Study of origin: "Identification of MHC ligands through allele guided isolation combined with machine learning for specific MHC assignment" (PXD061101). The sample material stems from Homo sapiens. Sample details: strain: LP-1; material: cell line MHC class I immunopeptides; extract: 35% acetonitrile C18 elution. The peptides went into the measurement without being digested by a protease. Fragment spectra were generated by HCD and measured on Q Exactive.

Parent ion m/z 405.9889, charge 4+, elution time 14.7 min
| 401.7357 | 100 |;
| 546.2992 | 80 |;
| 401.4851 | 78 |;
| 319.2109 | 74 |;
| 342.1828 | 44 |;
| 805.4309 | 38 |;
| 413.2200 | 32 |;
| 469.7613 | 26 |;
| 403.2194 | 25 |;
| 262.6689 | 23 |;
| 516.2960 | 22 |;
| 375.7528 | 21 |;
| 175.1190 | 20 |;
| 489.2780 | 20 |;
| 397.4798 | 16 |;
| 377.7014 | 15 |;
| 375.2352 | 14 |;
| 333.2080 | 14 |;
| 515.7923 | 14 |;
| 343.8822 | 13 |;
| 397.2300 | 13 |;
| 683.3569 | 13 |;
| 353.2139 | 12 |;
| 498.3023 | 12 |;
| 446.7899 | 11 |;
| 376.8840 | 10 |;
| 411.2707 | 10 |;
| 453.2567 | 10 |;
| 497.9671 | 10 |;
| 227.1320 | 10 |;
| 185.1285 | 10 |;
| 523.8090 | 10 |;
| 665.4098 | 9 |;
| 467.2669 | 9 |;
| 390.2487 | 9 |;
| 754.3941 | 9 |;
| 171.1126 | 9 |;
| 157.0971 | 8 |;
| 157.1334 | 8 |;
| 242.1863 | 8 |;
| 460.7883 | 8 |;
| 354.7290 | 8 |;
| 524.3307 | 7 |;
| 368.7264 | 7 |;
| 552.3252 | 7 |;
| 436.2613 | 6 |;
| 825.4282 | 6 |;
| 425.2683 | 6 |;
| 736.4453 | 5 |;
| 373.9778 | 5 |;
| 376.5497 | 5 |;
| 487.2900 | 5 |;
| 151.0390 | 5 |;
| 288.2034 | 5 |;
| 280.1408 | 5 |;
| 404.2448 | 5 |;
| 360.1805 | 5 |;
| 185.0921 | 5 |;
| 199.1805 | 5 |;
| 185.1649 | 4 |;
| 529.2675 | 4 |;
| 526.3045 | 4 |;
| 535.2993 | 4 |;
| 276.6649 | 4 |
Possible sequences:
* EGKRVLIAAHGNSLR (prob. 0.99)
Modified residues: none; Calculated monoisotopic mass: 1619.9220 Da; Explained intensity: 58%; Protein match: Phosphoglycerate mutase 1 (PGAM1, P18669); Residues: 177-191; Species: Homo sapiens; Neutral mass: 1619.926 Da; Order not shown by the fragments: G2-K3, R4-V5
Peak labels: 157.1334 int IA-CO, 175.1190 y1, 185.1285 int IA, 227.1320 b4-H2O(2+), 276.6649 b5-H2O(2+), 280.1408 int AAH, 288.2034 y2, 333.2080 b6-H2O(2+), 342.1828 y6(2+), 375.2352 y3, 377.7014 y7(2+), 401.4851 precursor-H2O(4+), 401.7357 precursor-NH3(4+), 413.2200 y8(2+), 425.2683 b8-H2O(2+), 436.2613 y12(3+), 453.2567 b4-H2O, 460.7883 b9-H2O(2+), 469.7613 y9(2+), 489.2780 y4, 497.9671 y14(3+), 498.3023 y14(3+) iso1, 526.3045 y10(2+), 529.2675 y5-NH3, 546.2992 y5, 552.3252 b5-H2O, 665.4098 b6-H2O, 683.3569 y6, 754.3941 y7, 825.4282 y8